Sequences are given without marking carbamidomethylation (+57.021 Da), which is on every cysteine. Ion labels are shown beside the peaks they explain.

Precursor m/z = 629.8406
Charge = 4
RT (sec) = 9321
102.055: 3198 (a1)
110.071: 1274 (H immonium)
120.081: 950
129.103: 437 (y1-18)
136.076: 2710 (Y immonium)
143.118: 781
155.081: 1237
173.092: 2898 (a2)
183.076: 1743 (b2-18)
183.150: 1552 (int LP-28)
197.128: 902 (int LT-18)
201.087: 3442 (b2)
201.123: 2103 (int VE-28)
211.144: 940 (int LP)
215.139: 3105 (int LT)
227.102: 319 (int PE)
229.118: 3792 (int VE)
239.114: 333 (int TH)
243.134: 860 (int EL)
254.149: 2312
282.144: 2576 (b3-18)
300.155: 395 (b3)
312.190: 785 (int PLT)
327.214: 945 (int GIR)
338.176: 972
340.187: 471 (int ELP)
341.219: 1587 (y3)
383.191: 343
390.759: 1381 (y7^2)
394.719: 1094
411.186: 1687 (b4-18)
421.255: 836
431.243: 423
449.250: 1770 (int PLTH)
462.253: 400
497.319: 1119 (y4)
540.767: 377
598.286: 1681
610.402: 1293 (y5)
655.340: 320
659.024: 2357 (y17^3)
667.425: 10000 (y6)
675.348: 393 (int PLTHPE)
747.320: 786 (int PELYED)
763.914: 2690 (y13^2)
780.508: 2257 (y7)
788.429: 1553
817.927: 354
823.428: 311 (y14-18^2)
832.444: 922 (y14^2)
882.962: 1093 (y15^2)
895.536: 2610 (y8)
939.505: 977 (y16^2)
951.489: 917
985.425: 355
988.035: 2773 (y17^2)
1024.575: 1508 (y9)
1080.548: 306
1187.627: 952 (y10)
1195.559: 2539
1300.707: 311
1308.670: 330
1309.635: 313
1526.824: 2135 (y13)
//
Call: EAVELPLTHPELYEDIGIRPPK (99%)
Mods: none | Precursor error: +0.4 ppm | Bonds covered: 15 of 21 | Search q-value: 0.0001 | Measured neutral mass: 2515.333 Da

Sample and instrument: enzyme=trypsin. MS instrument: Q Exactive.